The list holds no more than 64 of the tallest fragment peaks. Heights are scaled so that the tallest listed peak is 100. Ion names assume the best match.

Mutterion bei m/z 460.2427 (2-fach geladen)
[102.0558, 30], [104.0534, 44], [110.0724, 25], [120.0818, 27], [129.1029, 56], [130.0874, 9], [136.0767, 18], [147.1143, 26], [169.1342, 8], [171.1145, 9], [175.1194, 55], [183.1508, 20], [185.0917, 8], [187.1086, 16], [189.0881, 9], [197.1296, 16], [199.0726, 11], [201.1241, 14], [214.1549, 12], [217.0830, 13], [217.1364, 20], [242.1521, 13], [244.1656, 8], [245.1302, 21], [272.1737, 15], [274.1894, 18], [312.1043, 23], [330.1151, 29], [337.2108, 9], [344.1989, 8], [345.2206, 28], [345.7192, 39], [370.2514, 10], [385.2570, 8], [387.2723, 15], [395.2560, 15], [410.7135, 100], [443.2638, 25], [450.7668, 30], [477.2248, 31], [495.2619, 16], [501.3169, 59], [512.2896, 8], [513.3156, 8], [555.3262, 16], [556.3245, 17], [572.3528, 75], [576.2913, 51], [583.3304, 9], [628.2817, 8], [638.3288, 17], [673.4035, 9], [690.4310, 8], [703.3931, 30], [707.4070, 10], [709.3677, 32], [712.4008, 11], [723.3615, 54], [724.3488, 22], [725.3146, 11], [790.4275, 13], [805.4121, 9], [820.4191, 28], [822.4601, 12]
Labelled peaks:
| m/z | ion |
|---|---|
| 102.0558 | a1+ |
| 104.0534 | imm(M) |
| 175.1194 | y1+ |
| 189.0881 | a2+ |
| 199.0726 | b2-H2O+ |
| 217.0830 | b2+ |
| 274.1894 | y2+ |
| 330.1151 | b3-H2O+ |
| 387.2723 | y3+ |
| 501.3169 | y4+ |
| 555.3262 | y5-NH3+ |
| 572.3528 | y5+ |
| 628.2817 | b6-H2O+ |
| 703.3931 | y6+ |
| 790.4275 | y7+ |
Candidate peptides: {"ESMANLVR": 0.99}
Chemical formula: C37H66N12O13S
Mass error: +12.5 ppm
Share of listed intensity explained: 30%
Bond coverage: 7 of 7
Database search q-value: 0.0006
Taxon: Acididesulfobacillus acetoxydans
Measured neutral mass: 918.471 Da
Order not shown by the fragments: none

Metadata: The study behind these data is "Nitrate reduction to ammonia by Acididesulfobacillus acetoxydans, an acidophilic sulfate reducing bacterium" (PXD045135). Organism of origin: Acididesulfobacillus acetoxydans. Enzyme used for proteolysis: trypsin. Tandem mass spectra were obtained on Orbitrap Exploris 480 by means of HCD fragmentation.